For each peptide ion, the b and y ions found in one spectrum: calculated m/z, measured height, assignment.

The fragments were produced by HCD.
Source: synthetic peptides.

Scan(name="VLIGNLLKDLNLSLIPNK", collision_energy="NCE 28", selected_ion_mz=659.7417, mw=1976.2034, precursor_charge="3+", ms2=[
    (147.113, 3, "y1"),
    (213.160, 61, "b2"),
    (261.156, 4, "y2"),
    (326.244, 7, "b3"),
    (358.208, 78, "y3"),
    (383.265, 2, "b4"),
    (392.750, 2, "y7++"),
    (471.293, 12, "y4"),
    (483.803, 5, "b9++"),
    (497.308, 3, "b5"),
    (540.345, 2, "b10++"),
    (584.377, 12, "y5"),
    (597.366, 9, "b11++"),
    (610.392, 3, "b6"),
    (627.874, 6, "y11++"),
    (653.908, 5, "b12++"),
    (671.409, 36, "y6"),
    (684.417, 11, "y12++"),
    (697.424, 5, "b13++"),
    (740.958, 5, "y13++"),
    (784.493, 10, "y7"),
    (797.980, 9, "y14++"),
    (826.491, 67, "y15++"),
    (883.033, 100, "y16++"),
    (898.536, 10, "y8"),
    (939.575, 15, "y17++"),
    (966.598, 8, "b9"),
    (1079.682, 4, "b10"),
    (1126.647, 4, "y10"),
    (1193.725, 7, "b11"),
    (1254.742, 4, "y11")
])

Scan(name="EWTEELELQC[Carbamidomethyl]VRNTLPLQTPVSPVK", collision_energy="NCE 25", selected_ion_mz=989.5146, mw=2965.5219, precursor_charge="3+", ms2=[
    (147.113, 15, "y1"),
    (316.129, 15, "b2"),
    (417.177, 9, "b3"),
    (533.319, 35, "y10++"),
    (626.387, 9, "y6"),
    (675.262, 6, "b5"),
    (727.435, 7, "y7"),
    (788.346, 9, "b6"),
    (894.915, 14, "b14++"),
    (905.006, 23, "y16++"),
    (951.457, 9, "b15++"),
    (969.035, 17, "y17++"),
    (1025.578, 33, "y18++"),
    (1065.630, 100, "y10"),
    (1090.099, 32, "y19++"),
    (1146.641, 17, "y20++"),
    (1211.162, 17, "y21++"),
    (1275.683, 31, "y22++"),
    (1326.207, 24, "y23++")
])

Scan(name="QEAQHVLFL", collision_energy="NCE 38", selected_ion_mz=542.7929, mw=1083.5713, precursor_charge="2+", ms2=[
    (132.102, 63, "y1"),
    (258.108, 15, "b2"),
    (279.170, 100, "y2"),
    (297.635, 29, "b5++"),
    (329.146, 16, "b3"),
    (347.169, 19, "b6++"),
    (457.204, 9, "b4"),
    (594.263, 53, "b5"),
    (628.382, 4, "y5"),
    (693.331, 31, "b6"),
    (806.416, 12, "b7")
])

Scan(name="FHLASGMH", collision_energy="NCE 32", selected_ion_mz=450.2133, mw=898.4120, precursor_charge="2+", ms2=[
    (156.077, 100, "y1"),
    (285.135, 98, "b2"),
    (287.117, 12, "y2"),
    (344.139, 9, "y3"),
    (376.679, 42, "y7++"),
    (398.219, 23, "b3"),
    (431.171, 22, "y4"),
    (469.256, 2, "b4"),
    (502.208, 31, "y5"),
    (556.288, 1, "b5"),
    (613.309, 5, "b6"),
    (615.292, 41, "y6"),
    (744.350, 2, "b7"),
    (752.351, 2, "y7")
])

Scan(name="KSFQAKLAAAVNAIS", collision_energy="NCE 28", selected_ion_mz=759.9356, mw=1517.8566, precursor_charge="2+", ms2=[
    (216.134, 2, "b2"),
    (219.134, 7, "y2"),
    (363.203, 2, "b3"),
    (404.214, 2, "y4"),
    (437.761, 1, "b8++"),
    (491.261, 4, "b4"),
    (503.282, 2, "y5"),
    (508.798, 6, "b10++"),
    (558.332, 13, "b11++"),
    (562.298, 11, "b5"),
    (578.838, 4, "y12++"),
    (615.354, 33, "b12++"),
    (650.872, 100, "b13++"),
    (690.393, 5, "b6"),
    (707.414, 33, "b14++"),
    (716.394, 1, "y8"),
    (803.477, 7, "b7"),
    (874.515, 10, "b8"),
    (945.552, 10, "b9"),
    (957.573, 1, "y10"),
    (1016.589, 11, "b10"),
    (1115.657, 15, "b11"),
    (1229.700, 3, "b12"),
    (1300.737, 6, "b13"),
    (1390.769, 1, "y14")
])

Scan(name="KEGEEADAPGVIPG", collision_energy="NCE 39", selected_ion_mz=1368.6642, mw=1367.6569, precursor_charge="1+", ms2=[
    (173.092, 51, "y2"),
    (258.145, 56, "b2"),
    (286.176, 11, "y3"),
    (315.166, 35, "b3"),
    (444.209, 41, "b4"),
    (573.251, 39, "b5"),
    (644.289, 86, "b6"),
    (759.316, 100, "b7"),
    (830.353, 67, "b8"),
    (984.427, 28, "b10"),
    (1083.495, 27, "b11")
])

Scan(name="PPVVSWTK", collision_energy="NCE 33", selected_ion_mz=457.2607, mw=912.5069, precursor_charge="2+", ms2=[
    (147.113, 53, "y1"),
    (195.113, 8, "b2"),
    (248.160, 20, "y2"),
    (294.181, 15, "b3"),
    (393.250, 14, "b4"),
    (408.734, 100, "y7++"),
    (434.240, 10, "y3"),
    (480.282, 13, "b5"),
    (521.272, 31, "y4"),
    (620.340, 55, "y5"),
    (666.361, 7, "b6"),
    (719.409, 31, "y6"),
    (767.409, 9, "b7"),
    (816.461, 85, "y7")
])